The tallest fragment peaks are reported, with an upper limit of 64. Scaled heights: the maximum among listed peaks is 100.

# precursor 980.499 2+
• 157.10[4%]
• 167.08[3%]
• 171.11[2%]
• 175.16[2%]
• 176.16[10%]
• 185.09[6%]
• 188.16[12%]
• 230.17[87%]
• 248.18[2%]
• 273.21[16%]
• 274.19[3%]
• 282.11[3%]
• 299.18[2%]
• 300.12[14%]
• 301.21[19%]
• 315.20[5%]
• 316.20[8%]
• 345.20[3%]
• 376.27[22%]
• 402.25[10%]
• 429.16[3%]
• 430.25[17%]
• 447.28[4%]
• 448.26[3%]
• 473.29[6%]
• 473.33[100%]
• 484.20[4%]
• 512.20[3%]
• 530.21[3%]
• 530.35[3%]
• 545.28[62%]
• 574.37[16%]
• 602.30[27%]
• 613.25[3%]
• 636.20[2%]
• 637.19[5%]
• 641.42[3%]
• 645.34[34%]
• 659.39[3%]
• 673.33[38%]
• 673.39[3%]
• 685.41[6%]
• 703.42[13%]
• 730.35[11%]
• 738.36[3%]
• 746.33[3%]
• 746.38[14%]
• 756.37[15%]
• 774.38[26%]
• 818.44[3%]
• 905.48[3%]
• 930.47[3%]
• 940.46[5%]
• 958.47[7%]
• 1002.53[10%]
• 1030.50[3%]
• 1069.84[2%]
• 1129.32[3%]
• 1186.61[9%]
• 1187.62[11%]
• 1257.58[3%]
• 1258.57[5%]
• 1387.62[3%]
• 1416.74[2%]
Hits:
1. (+229.16)-AEDGATPSPSN(+0.98)ETPK(+229.16) | 99%
Molecular formula: C77[13C]8H136N18[15N]2O32; Calculated monoisotopic mass: 1958.9839 Da; Intensity explained: 83%; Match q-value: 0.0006; Source protein: Myristoylated alanine-rich C-kinase substrate (MARCKS, P29966); Residues whose order the peaks leave open: P7-S8
Peaks accounted for: y2 at 473.33, cleaved tag at 230.17, b3 at 545.28, b5 at 673.33, a5 at 645.34, b4 at 602.30, b6 at 774.38, y1 at 376.27, b1 at 301.21, b2 at 430.25, a1 at 273.21, y3 at 574.37, b6-H2O at 756.37, internal-PSN(+0.98) at 300.12, a6 at 746.38, y4 at 703.42, y9 M+1 at 1187.62, y7 at 1002.53, a2 at 402.25, y9 at 1186.61, b8 at 958.47, y4-H2O at 685.41, internal-PS at 185.09, b8-H2O at 940.46, internal-PSPSN(+0.98) at 484.20, internal-PS-CO at 157.10, internal-PSN(+0.98)-H2O at 282.11, internal-PSN(+0.98)E at 429.16, a8 at 930.47, internal-PS-H2O at 167.08, internal-PSN(+0.98)ET at 530.21, y5 at 818.44, y6 at 905.48, b11 at 1257.58

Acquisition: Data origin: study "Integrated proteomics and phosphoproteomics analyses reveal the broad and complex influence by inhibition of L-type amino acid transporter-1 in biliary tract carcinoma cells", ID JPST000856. Sampled organism(s): Homo sapiens. Sample details: strain: KKU-213; material: biliary tract cancer cells; extract: whole proteome. Cleavage enzyme: trypsin. Instrument used: Q Exactive.